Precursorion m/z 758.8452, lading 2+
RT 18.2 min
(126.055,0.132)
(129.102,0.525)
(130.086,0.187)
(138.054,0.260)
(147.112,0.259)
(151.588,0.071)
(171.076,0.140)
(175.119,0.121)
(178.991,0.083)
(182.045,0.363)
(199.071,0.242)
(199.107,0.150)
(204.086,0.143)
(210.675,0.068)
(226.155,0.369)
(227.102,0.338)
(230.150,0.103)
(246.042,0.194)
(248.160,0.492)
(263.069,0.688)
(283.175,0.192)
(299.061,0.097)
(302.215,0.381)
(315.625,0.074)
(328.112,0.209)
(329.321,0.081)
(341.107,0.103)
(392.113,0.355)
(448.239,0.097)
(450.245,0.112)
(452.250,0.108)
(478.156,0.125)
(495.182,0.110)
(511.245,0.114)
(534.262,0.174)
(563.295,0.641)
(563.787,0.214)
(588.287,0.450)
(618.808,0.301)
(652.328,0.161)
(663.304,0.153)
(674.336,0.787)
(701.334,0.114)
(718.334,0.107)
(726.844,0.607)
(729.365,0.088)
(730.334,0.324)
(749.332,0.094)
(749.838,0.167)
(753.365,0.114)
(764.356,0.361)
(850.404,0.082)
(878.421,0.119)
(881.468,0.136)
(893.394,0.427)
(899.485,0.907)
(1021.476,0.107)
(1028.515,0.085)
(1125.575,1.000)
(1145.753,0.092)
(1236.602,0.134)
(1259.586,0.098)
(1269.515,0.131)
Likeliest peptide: DM(+15.99)EPEPKPEAETK, probability 0.99
Modified residues: oxidation on M2
Calculated monoisotopic mass: 1515.6763 Da
Error: -0.3 ppm
Matched intensity: 62%
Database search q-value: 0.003
Observed mass: 1515.676 Da
Cleavage: one end was not made by the enzyme
Residues the ladder does not order: P6-K7, P8-E9, A10-E11
Peak assignments: 129.102 = y1-H2O, 130.086 = y1-NH3, 147.112 = y1, 199.071 = b2-CH4SO, 199.107 = int EP-CO, 226.155 = int PK, 227.102 = int EP, 230.150 = y2-H2O, 248.160 = y2, 263.069 = b2, 328.112 = b3-CH4SO, 392.113 = b3, 448.239 = y4, 450.245 = y8(2+), 452.250 = int PEPK, 563.295 = y10(2+), 618.808 = y11-H2O(2+), 652.328 = int PKPEAE, 674.336 = y6, 701.334 = y12(2+), 726.844 = precursor-CH4SO(2+), 749.838 = precursor-H2O(2+), 881.468 = y8-H2O, 899.485 = y8, 1028.515 = y9, 1125.575 = y10, 1236.602 = y11-H2O, 1269.515 = b11

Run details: This one is from Ursus arctos arctos. EDTA plasma denatured with deoxycholate, reduced, alkylated, 50K MWCO filtration, permeate trypsin digested, StageTip desalted; nanoLC (C18, 60 min gradient) Q Exactive HF, data-dependent top-20 HCD, positive mode. Experimental condition: material: blood plasma (EDTA); extract: 50K MWCO filter permeate. Proteolysis was carried out with trypsin. Instrument: Q Exactive HF; fragmentation: HCD.